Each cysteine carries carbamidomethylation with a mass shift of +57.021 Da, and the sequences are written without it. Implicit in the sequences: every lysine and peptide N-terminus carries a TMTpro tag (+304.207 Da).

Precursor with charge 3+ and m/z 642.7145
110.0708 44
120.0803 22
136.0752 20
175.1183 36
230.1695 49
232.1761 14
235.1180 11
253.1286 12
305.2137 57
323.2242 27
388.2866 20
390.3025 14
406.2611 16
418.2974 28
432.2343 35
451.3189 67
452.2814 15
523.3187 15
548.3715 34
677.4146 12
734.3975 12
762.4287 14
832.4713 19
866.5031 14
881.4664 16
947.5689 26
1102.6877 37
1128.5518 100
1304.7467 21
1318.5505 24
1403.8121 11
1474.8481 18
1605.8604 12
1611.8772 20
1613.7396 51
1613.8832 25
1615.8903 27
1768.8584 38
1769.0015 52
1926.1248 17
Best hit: FAVSDGLEVRPK [99%]
Modified residues: only the fixed ones
Elemental formula: C75[13C]14H146N18[15N]4O24
Bonds covered: 7 of 11
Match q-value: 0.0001
Protein match: Solute carrier family 25 member 32 (Slc25a32, Q8BMG8)
Taxon: Mus musculus
Residues the ladder does not order: S4-D5, L7-R10
Fragment ions:
110.0708 44 unassigned
120.0803 22 immonium F
136.0752 20 unassigned
175.1183 36 unassigned
230.1695 49 unassigned
232.1761 14 unassigned
235.1180 11 unassigned
253.1286 12 unassigned
305.2137 57 whole tag
323.2242 27 unassigned
388.2866 20 unassigned
390.3025 14 unassigned
406.2611 16 unassigned
418.2974 28 unassigned
432.2343 35 unassigned
451.3189 67 y1
452.2814 15 b1
523.3187 15 b2
548.3715 34 y2
677.4146 12 unassigned
734.3975 12 unassigned
762.4287 14 unassigned
832.4713 19 unassigned
866.5031 14 unassigned
881.4664 16 b6
947.5689 26 unassigned
1102.6877 37 y7
1128.5518 100 unassigned
1304.7467 21 y9
1318.5505 24 unassigned
1403.8121 11 y10
1474.8481 18 y11
1605.8604 12 unassigned
1611.8772 20 unassigned
1613.7396 51 unassigned
1613.8832 25 unassigned
1615.8903 27 unassigned
1768.8584 38 unassigned
1769.0015 52 unassigned
1926.1248 17 prec

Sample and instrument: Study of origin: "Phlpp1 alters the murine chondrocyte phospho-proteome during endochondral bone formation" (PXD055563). Origin (species): Mus musculus. The sample was digested using trypsin. Spectrometer: Orbitrap Fusion Lumos.